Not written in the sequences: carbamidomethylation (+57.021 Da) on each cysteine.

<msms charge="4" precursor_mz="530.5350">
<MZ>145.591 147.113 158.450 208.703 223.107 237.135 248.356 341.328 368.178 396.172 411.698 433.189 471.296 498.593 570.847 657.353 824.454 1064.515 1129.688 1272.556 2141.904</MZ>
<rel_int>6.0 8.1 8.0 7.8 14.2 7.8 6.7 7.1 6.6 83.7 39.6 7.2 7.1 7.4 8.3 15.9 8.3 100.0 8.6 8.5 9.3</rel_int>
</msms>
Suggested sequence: HVYHLGDIELLTADAPVQK
Conf.: 90%
Formula: C96H151N25O29
Matched intensity: 47%
Cleavages seen: 6 of 18
Protein match: Transthyretin-like family protein (ttr-14, Q22192)
Protein positions: 118-136
Species: Caenorhabditis elegans
Observed mass: 2118.111 Da
Peak assignments: y1 at 147.113 | b2 at 237.135 | b7^2 at 411.698 | y4 at 471.296 | y6 at 657.353 | b9 at 1064.515

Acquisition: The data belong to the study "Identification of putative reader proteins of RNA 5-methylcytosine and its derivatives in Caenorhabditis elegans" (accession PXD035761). Organism: Caenorhabditis elegans. Sample details: material: whole worm lysate, RNA bait pulldown; time: gravid adult; medium: NGM plates with E. coli HB101. The protease here was trypsin. Run on Q Exactive. Where isotope peaks gave a fragment's charge, it was converted to its singly charged m/z.